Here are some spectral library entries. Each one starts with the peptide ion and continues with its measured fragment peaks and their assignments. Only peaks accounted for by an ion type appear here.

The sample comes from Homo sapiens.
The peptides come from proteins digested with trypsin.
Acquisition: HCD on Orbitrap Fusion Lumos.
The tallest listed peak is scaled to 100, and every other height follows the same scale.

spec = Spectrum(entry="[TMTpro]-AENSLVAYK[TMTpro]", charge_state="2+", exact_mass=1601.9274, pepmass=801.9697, peak_list=[(305.214, 44, "intact tag"), (348.257, 25, "a1"), (376.251, 43, "b1"), (451.320, 100, "y1"), (505.294, 26, "b2"), (614.383, 57, "y2"), (619.337, 32, "b3"), (685.421, 71, "y3"), (706.369, 38, "b4"), (784.488, 28, "y4"), (791.459, 21, "a5"), (819.453, 61, "b5"), (918.521, 71, "b6"), (919.525, 71, "b6 iso1"), (989.560, 33, "b7")])
Reliability: 0.99

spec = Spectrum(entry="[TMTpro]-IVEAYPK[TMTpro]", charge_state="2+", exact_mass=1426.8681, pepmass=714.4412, peak_list=[(305.214, 16, "intact tag"), (390.303, 18, "a1"), (418.298, 45, "b1"), (451.320, 14, "y1"), (517.367, 18, "b2"), (548.372, 100, "y2"), (618.414, 2, "a3"), (646.409, 24, "b3"), (689.451, 3, "a4"), (705.436, 5, "precursor-H2O++"), (711.436, 21, "y3"), (717.446, 41, "b4"), (782.473, 14, "y4"), (852.515, 11, "a5"), (880.510, 52, "b5"), (893.505, 3, "y5-H2O"), (911.515, 12, "y5"), (1010.584, 21, "y6")])
Reliability: 0.99

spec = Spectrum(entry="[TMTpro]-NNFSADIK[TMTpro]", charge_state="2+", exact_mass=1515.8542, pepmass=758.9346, peak_list=[(305.213, 38, "intact tag"), (419.256, 25, "b1"), (451.318, 95, "y1"), (533.298, 24, "b2"), (564.402, 83, "y2"), (652.372, 18, "a3"), (679.428, 24, "y3"), (680.367, 27, "b3"), (750.419, 51, "precursor-NH3++"), (750.466, 19, "y4"), (767.398, 25, "b4"), (837.497, 40, "y5"), (838.435, 19, "b5"), (953.461, 100, "b6"), (984.565, 16, "y6"), (1066.546, 38, "b7"), (1098.607, 21, "y7")])
Reliability: 0.99

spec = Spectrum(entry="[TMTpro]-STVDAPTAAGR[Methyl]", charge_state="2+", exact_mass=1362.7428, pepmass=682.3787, peak_list=[(172.107, 12, "y1-NH3"), (189.134, 9, "y1"), (305.213, 6, "intact tag"), (341.180, 5, "int(APTA)"), (392.245, 13, "b1"), (465.299, 3, "a2"), (493.294, 8, "b2"), (586.329, 8, "y6"), (592.362, 8, "b3"), (657.366, 100, "y7"), (673.373, 10, "precursor-H2O++"), (707.388, 42, "b4"), (772.392, 10, "y8"), (778.425, 31, "b5"), (871.462, 6, "y9"), (972.509, 11, "y10"), (1047.564, 5, "b8"), (1118.600, 4, "b9"), (1175.620, 5, "b10")])
Reliability: 0.90